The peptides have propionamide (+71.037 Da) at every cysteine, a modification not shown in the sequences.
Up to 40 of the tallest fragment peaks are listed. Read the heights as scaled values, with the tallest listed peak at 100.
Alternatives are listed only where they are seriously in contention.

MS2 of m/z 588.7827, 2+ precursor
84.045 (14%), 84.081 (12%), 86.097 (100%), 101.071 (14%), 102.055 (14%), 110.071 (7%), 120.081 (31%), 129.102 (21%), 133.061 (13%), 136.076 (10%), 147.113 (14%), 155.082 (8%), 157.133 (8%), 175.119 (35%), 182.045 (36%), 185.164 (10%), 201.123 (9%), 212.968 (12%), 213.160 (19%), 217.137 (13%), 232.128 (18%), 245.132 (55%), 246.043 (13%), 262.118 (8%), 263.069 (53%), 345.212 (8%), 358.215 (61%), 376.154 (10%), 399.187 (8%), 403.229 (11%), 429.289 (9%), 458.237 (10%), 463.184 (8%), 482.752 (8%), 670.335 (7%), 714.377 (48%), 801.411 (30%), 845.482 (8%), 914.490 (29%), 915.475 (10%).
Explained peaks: y1+ +R 175.12; y3+ +ID 403.23; y6+ +PVD 714.38; y7+ +S 801.41; y8+ +L 914.49; b2+ +DM[Oxidation] 263.07; b3+ +L 376.15; b4+ +S 463.18; b4-CH4SO+ 399.19; imm. L/I 86.10
Likeliest peptide: DM[Oxidation]LSPVDIDR
Conf.: almost certain, 99%
Competing matches: nothing close
Modifications: oxidation on M2; Formula: C48H81N13O19S; Theoretical neutral mass: 1175.5492 Da; Cleavages seen: 5 of 9; From protein: Phospholipid phosphatase 3 (PLPP3, Q3SZE3); Position in protein: 295-304; Taxon: Bos taurus; Order not shown by the fragments: D1-M2, P5-D7, I8-D9

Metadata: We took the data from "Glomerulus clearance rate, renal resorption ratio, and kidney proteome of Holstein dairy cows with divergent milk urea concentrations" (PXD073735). The sample is from Bos taurus. Sample conditions: strain: German Holstein; material: kidney cortex and medulla; medium: total mixed ration, 15% crude protein. Peptides were generated by digestion with trypsin. Source instrument: Q Exactive HF.